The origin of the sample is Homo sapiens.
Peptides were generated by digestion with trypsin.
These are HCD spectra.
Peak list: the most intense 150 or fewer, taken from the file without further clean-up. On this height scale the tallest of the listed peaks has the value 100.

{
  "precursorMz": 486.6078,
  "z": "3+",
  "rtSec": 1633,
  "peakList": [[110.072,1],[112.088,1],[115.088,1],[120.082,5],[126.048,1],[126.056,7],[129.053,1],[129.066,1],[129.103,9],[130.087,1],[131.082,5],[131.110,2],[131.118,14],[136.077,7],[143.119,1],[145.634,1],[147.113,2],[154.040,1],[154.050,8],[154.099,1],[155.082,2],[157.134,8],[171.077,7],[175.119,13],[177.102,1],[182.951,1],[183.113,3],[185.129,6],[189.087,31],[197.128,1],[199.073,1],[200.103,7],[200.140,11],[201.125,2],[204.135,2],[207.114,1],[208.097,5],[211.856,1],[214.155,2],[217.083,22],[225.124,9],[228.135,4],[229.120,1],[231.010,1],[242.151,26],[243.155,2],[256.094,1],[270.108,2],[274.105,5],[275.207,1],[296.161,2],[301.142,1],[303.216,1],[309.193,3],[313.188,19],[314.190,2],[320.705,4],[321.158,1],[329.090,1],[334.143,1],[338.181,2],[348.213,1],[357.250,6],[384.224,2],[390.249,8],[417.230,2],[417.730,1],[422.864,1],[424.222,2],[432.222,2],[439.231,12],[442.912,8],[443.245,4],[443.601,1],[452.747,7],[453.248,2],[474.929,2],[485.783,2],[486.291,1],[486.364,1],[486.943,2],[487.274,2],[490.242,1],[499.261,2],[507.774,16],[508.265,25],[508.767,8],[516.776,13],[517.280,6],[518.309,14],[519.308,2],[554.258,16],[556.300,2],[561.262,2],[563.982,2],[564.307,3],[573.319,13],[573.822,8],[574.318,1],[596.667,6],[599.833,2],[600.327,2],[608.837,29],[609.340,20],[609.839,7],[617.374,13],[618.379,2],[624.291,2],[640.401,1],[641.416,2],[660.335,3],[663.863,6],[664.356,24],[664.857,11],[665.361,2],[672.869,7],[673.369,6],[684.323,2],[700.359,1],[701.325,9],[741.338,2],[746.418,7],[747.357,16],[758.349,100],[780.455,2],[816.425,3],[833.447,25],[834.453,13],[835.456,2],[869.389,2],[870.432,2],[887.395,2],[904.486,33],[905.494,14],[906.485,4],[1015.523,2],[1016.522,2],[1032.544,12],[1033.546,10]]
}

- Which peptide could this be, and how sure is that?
  IQALQASEVQSKR
Confidence: 0.99
Not ruled out: -

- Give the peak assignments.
  Imm-R-NH3	112.088
internal AL-CO	157.134
y1+	175.119
internal AL	185.129
internal SE-CO	189.087
internal SE-H2O	199.073
internal QA	200.103
internal VQ-CO	200.140
internal EV-CO	201.125
a2+	214.155
internal SE	217.083
b2-NH3+	225.124
internal VQ	228.135
internal EV	229.120
b2+	242.151
b2+ isotope	243.155
b3-NH3+	296.161
y2+	303.216
y5++	309.193
b3+	313.188
b3+ isotope	314.190
internal ALQA	384.224
y3+	390.249
y7++	417.230
y7++ isotope	417.730
y8++	452.747
y8++ isotope	453.248
y9-H2O++	507.774
y9-NH3++	508.265
y9-NH3++ isotope	508.767
y9++	516.776
y9++ isotope	517.280
y4+	518.309
y4+ isotope	519.308
y10-H2O++	564.307
y10++	573.319
y10++ isotope	573.822
y10++ 2nd isotope	574.318
y11-H2O++	599.833
y11-NH3++	600.327
y11++	608.837
y11++ isotope	609.340
y11++ 2nd isotope	609.839
y5+	617.374
y5+ isotope	618.379
y12-H2O++	663.863
y12-NH3++	664.356
y12-NH3++ isotope	664.857
y12-NH3++ 2nd isotope	665.361
y12++	672.869
y12++ isotope	673.369
y6+	746.418
y7-NH3+	816.425
y7+	833.447
y7+ isotope	834.453
y7+ 2nd isotope	835.456
y8+	904.486
y8+ isotope	905.494
y9-NH3+	1015.523
y9-NH3+ isotope	1016.522
y9+	1032.544
y9+ isotope	1033.546

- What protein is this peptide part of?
  E3 ubiquitin-protein ligase TRIM31 (TRIM31, Q9BZY9), residues 78 to 90.